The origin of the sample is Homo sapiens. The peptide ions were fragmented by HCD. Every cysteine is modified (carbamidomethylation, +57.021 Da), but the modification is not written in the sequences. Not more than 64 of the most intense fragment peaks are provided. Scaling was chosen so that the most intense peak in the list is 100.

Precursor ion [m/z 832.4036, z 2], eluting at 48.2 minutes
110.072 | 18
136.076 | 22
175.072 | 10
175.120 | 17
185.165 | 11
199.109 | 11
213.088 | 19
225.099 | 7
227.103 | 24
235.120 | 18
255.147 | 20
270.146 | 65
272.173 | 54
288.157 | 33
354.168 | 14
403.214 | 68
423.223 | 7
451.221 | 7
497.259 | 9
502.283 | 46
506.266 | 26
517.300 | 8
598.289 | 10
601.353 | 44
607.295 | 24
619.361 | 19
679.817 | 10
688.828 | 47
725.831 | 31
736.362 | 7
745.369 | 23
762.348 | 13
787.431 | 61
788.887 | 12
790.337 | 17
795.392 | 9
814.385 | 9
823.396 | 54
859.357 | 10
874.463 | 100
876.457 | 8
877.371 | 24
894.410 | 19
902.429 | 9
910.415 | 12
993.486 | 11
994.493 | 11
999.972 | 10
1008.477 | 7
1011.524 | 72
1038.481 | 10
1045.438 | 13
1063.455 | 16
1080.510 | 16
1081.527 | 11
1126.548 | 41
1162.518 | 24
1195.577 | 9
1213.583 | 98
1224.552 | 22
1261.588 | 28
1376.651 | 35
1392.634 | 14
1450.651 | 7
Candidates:
1. SSLYSDHSWVVMPR (0.99)
Formula: C74H110N20O22S
Calculated monoisotopic mass: 1662.7824 Da
Share of listed intensity explained: 80%
Protein match: Stromal interaction molecule 2 (STIM2, Q9P246)
Position in protein: 456-469
Marked peaks: 175.12 is y1, 272.17 is y2, 403.21 is y3, 502.28 is y4, 601.35 is y5, 787.43 is y6, 874.46 is y7, 1011.52 is y8, 506.27 is y8++, 1126.55 is y9, 1213.58 is y10, 607.30 is y10++, 1376.65 is y11, 688.83 is y11++, 745.37 is y12++, 788.89 is y13++, 175.07 is b2, 288.16 is b3, 451.22 is b4, 790.34 is b7, 877.37 is b8, 1063.46 is b9, 1162.52 is b10, 1261.59 is b11, 1392.63 is b12, 255.15 is y2-NH3, 994.49 is y8-NH3, 497.26 is y8-H2O++, 1195.58 is y10-H2O, 598.29 is y10-H2O++, 679.82 is y11-H2O++, 736.36 is y12-H2O++, 270.15 is b3-H2O, 859.36 is b8-H2O, 1045.44 is b9-H2O, 423.22 is a4, 762.35 is a7, 823.40 is parent-H2O++, 225.10 is int(HS), 110.07 is Imm-H, 136.08 is Imm-Y